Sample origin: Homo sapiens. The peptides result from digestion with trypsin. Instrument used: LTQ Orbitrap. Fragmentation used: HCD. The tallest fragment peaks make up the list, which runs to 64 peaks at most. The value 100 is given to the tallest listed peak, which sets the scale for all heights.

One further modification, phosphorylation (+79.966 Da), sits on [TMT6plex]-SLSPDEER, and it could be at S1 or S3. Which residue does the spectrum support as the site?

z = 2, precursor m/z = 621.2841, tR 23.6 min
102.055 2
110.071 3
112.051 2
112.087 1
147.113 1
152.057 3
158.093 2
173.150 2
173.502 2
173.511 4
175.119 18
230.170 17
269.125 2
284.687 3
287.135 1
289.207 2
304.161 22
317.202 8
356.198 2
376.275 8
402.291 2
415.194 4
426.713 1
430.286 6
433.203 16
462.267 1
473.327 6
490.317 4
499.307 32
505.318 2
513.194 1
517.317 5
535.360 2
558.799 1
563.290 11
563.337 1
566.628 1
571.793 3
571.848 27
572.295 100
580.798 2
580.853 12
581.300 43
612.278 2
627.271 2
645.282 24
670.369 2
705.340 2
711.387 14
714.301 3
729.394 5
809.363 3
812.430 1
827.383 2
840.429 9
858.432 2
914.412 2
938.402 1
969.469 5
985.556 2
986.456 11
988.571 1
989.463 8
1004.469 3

Fits S3, not S1: b1 at 317.202 and b2 at 430.286. [TMT6plex]-SLS[Phospho]PDEER, with S3 as the site.

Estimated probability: 99%
Peak annotations:
parent-98^2+ 572.295
b3-98 499.307
y5 645.282
y2 304.161
y1 175.119
cleaved tag 230.170
y3 433.203
b5-98 711.387
b6-98 840.429
b1 317.202
b2 430.286
b7-98 969.469
y3-18 415.194
b5 809.363
y6-98 714.301
Imm-E 102.055
y1-17 158.093
a1 289.207
y7-98 827.383
parent-18^2+ 612.278
y5-18 627.271
a2 402.291
y2-17 287.135
b6 938.402
Imm-R-17 112.087